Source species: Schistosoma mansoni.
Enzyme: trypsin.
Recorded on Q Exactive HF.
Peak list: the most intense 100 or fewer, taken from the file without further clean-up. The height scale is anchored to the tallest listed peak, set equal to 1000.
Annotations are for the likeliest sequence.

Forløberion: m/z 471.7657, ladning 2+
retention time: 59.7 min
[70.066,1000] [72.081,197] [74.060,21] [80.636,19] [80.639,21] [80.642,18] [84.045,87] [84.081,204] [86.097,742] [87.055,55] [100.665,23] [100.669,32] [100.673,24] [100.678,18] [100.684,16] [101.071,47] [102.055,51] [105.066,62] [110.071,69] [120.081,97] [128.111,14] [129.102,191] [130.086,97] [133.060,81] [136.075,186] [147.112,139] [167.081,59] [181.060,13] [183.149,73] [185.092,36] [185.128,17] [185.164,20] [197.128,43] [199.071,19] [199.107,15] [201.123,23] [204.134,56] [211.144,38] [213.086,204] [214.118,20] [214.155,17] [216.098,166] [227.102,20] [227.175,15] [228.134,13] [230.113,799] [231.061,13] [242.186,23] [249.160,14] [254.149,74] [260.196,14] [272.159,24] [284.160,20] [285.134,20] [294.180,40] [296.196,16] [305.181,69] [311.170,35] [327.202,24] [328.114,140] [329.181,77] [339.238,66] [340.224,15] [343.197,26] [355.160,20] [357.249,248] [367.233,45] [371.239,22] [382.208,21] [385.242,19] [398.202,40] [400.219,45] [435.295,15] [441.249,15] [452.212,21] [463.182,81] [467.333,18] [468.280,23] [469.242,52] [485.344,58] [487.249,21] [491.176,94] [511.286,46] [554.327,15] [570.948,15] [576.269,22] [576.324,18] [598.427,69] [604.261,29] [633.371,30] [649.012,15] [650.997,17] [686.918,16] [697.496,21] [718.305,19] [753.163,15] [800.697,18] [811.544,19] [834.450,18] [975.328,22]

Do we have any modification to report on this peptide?
Nope.

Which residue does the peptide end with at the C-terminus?
It is asparagine (N).

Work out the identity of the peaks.
70.07	Imm-P
84.05	Imm-Q-NH3
86.10	Imm-L/I
87.06	Imm-N
101.07	Imm-Q
133.06	y1
183.15	internal-LP-CO
185.13	internal-LA
199.07	b2-NH3
201.12	internal-SI
211.14	internal-LP
213.09	y2-NH3
216.10	b2
227.18	internal-IL
230.11	y2
254.15	internal-LAS-H2O
272.16	internal-LAS
311.17	b3-H2O
329.18	b3
343.20	y3
382.21	b4-H2O
385.24	internal-LASI
400.22	b4
469.24	b5-H2O
487.25	b5

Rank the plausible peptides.
SQLASILPN (99%)